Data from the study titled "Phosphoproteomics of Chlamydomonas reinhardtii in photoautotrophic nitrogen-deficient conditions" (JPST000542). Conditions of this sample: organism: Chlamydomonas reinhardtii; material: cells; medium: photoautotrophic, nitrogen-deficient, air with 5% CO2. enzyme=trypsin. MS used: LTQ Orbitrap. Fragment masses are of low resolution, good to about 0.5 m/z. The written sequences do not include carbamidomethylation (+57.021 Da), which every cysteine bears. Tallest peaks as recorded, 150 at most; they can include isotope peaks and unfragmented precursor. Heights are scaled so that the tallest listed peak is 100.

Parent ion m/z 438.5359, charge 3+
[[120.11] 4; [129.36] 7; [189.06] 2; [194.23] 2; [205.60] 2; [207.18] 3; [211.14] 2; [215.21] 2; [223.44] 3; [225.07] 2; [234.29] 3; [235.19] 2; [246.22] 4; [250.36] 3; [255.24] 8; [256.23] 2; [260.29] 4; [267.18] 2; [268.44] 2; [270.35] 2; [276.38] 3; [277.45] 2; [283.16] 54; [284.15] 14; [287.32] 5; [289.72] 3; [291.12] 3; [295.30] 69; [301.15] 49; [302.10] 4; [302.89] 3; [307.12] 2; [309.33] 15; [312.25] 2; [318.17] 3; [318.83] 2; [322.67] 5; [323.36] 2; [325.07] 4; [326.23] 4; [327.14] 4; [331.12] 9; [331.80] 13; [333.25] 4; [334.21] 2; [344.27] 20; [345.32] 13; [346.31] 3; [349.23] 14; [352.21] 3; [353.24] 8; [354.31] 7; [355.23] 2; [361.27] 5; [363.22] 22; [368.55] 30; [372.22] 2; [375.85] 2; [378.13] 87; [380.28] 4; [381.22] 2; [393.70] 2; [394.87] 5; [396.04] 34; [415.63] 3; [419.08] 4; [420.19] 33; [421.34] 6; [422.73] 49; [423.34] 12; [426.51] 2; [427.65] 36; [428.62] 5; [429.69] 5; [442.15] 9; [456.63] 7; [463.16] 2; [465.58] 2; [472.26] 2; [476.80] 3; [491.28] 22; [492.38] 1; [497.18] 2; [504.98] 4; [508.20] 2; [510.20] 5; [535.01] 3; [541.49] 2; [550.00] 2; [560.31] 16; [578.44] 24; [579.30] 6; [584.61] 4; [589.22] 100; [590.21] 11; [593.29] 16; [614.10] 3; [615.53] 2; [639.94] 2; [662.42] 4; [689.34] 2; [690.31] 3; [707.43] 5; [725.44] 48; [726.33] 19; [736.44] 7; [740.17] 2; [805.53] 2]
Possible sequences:
#1 KGTGFSFFGT[Phospho]GK (confidence 99%)
PTMs: phosphorylation on T10
Chemical formula: C58H85N14O19P
Calculated mass: 1312.5853 Da
Precursor error: +0.4 ppm
Explained intensity: 39%
Precursor neutral mass: 1312.586 Da
Matched peaks: 120.11 F immonium; 289.72 b6^2+; 295.30 y5^2+; 326.23 b4-18; 344.27 b4 or y4-98; 363.22 b7^2+ or y7-98^2+; 368.55 y6^2+; 442.15 y4; 491.28 b5 or y5-98; 560.31 b6-18; 578.44 b6; 579.30 b6 iso1; 589.22 y5; 590.21 y5 iso1; 593.29 y11^2+; 725.44 b7; 726.33 b7 iso1; 736.44 y6